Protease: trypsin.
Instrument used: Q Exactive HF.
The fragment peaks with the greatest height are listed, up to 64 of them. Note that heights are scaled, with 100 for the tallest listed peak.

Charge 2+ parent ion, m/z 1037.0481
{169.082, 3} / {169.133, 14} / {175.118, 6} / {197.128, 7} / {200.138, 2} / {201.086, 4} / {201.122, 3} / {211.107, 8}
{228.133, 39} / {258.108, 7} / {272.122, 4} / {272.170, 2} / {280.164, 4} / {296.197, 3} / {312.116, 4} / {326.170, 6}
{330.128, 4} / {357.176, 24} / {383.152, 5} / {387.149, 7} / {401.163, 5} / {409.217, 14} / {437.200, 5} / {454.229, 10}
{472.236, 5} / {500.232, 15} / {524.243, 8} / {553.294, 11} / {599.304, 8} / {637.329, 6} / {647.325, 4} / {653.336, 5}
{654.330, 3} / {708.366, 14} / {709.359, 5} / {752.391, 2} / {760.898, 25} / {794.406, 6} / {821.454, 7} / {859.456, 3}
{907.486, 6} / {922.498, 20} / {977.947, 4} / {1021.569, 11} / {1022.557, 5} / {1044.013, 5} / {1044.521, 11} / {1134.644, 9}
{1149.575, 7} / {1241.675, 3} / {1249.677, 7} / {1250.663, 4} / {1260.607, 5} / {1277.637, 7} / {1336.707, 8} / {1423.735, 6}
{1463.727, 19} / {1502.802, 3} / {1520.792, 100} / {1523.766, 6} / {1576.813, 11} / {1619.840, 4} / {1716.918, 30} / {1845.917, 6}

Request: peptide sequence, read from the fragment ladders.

Precursor record: m/z 1037.0481 | charge 2+ | neutral mass 2072.082 Da.

From the C-terminus, the y series, with water plus one proton (19.018) as its origin:
y1 175.118: +156.100 = R
y3 409.217: +234.099 = a gap that fits A + Y, or F + S, or H + P (order open)
y4 524.243: +115.026 = D
y5 637.329: +113.086 = L/I
y6 708.366: +71.037 = A
y7 821.454: +113.088 = L/I
y8 922.498: +101.044 = T
y9 1021.569: +99.071 = V
y10 1134.644: +113.075 = L/I
y11 1249.677: +115.033 = D
y12 1336.707: +87.030 = S
y13 1423.735: +87.028 = S
y14 1520.792: +97.057 = P
y16 1716.918: +196.126 = a gap that fits P + V (order open)
MH+ minus the last y ion: 356.17 = a gap, not read here

b series, reading in from the N-terminus, initial value a proton (1.007):
b2 228.133: +227.126 = a gap that fits A + R, or L/I + N, or Q + V (order open)
b3 357.176: +129.043 = E
b4 454.229: +97.053 = P
b5 553.294: +99.065 = V

From these steps alone: [gap 227.126]EPVPSSDLVTLALD[gap 234.099]R. Each L may be isoleucine.

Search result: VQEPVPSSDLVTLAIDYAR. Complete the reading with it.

VQ weighs 227.127, for the gap of 227.126.
YA weighs 234.100, for the gap of 234.099.
Calculated mass 2072.079 Da; observed 2072.082 Da.

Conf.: near certain, 99%
Identified fragments:
ion	m/z
internal PV-CO	169.133
y1	175.118
internal PV	197.128
a2	200.138
internal VT	201.122
b2-NH3	211.107
b2	228.133
internal QE	258.108
internal PSS	272.122
internal EPV	326.170
b3	357.176
internal PSSD	387.149
y3	409.217
b4-NH3	437.200
b4	454.229
internal PSSDL	500.232
y4	524.243
b5	553.294
internal PSSDLV	599.304
y5	637.329
y6	708.366
y14-NH3++	752.391
y14++	760.898
y7	821.454
y8	922.498
y9	1021.569
y10	1134.644
y11	1249.677
y12	1336.707
y13	1423.735
y14	1520.792
y16	1716.918